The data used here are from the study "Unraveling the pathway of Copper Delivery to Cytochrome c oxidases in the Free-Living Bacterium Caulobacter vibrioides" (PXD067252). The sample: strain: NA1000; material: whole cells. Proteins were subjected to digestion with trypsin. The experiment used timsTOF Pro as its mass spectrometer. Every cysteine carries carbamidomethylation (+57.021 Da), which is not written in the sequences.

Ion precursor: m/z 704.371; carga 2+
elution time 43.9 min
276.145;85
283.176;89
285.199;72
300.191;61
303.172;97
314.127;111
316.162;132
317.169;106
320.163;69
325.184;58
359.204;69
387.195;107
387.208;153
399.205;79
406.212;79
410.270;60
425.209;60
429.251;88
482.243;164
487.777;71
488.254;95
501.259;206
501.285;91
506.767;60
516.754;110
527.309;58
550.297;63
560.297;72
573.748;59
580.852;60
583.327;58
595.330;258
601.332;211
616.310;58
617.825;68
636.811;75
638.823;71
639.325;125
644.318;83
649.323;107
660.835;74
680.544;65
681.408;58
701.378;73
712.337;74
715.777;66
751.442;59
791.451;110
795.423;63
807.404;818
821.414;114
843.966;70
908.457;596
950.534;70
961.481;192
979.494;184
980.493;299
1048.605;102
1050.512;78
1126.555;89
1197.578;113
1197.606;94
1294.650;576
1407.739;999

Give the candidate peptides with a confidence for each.
* LPAFATPDLGFMK - 0.99

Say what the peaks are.
320.163 int(FAT), 429.251 b4, 482.243 y4, 488.254 int(PAFAT), 583.327 b6-18, 595.330 y5, 601.332 b6, 638.823 y12-18^2+, 639.325 y12-17^2+, 807.404 y7, 908.457 y8, 961.481 y9-18, 979.494 y9, 1126.555 y10, 1197.606 y11, 1294.650 y12, 1407.739 prec

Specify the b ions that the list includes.
b4 and b6.

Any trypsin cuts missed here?
No missed cleavages.

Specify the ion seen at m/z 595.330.
The signal at m/z 595.330 is annotated y5: the last 5 residues (LGFMK), charge 1+.